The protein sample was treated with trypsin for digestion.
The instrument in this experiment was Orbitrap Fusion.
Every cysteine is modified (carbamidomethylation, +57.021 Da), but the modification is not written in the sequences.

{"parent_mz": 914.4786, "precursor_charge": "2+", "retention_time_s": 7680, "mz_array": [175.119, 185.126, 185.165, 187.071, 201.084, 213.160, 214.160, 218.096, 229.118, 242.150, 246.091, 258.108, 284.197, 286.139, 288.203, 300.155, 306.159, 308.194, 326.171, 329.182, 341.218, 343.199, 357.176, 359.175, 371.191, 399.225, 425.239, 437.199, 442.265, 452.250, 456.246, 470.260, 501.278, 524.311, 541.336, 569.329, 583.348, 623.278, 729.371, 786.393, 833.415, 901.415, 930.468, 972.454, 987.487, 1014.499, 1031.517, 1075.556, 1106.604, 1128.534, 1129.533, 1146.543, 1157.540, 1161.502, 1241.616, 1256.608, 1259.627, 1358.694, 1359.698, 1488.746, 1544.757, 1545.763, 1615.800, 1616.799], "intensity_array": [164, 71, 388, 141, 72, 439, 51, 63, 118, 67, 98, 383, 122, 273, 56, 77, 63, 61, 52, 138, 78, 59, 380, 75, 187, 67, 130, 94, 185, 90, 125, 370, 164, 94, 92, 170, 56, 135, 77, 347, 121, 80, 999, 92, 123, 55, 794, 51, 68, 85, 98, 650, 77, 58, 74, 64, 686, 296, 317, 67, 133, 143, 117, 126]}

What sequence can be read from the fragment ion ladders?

The uncharged mass of the precursor at m/z 914.4786 (2+) is 1826.943 Da.

y ladder, read from the C-terminal end, beginning with water plus a proton (19.018):
y1 175.119: +156.101 = R
y2 306.159: +131.040 = M
y3 437.199: +131.040 = M
y4 623.278: +186.079 = W
y6 833.415: +210.137 = possibly L/I + P (order not shown)
y7 930.468: +97.053 = P
y8 1031.517: +101.049 = T
y9 1146.543: +115.026 = D
y10 1259.627: +113.084 = L/I
y11 1358.694: +99.067 = V
y ion 1544.757: +186.063 = possibly W, or A + D, or E + G (order not shown)
y ion 1615.800: +71.043 = A
MH+ exceeds the last y ion by 212.15, corresponding to possibly L/I + V (order not shown)

b series, N-terminal end first, starting from the mass of a proton (1.007):
b2 213.160: +212.153 = possibly L/I + V (order not shown)
b3 284.197: +71.037 = A
b4 341.218: +57.021 = G
b5 470.260: +129.042 = E
b6 569.329: +99.069 = V

These singly charged ions give only part of the sequence: {212.153}AGEVLDTP{210.137}WMMR. L = Leu or Ile.

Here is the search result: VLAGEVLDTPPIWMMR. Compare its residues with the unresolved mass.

212.153: VL, 212.152 by calculation
210.137: PI, 210.137 by calculation
The whole peptide comes to 1826.942 Da, against 1826.943 measured.

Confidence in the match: high, 99%
Peak assignments:
y1: 175.119
a2: 185.165
int(GE): 187.071
b2: 213.160
int(EV): 229.118
int(LAG): 242.150
int(AGE): 258.108
b3: 284.197
int(GEV): 286.139
y2: 306.159
int(PPI): 308.194
b4: 341.218
int(AGEV): 357.176
int(LAGE): 371.191
int(GEVL): 399.225
y3: 437.199
a5: 442.265
b5-H2O: 452.250
b5: 470.260
a6: 541.336
b6: 569.329
y4: 623.278
y6: 833.415
y7: 930.468
y8: 1031.517
y9-H2O: 1128.534
y9-H2O M+1: 1129.533
y9: 1146.543
y10-H2O: 1241.616
y10: 1259.627
y11: 1358.694
y11 M+1: 1359.698
y13: 1544.757
y13 M+1: 1545.763
y14: 1615.800
y14 M+1: 1616.799
Looks chimeric with: NMITGAAQMDGAILVVNAADGPMPQTR, 3+, precursor 914.78. Ions: b2 246.091, b3 359.175, y4 501.278, y6 729.371, y7 786.393, y8 901.415, y9 972.454, y11 1157.540, b12 1161.502, y12 1256.608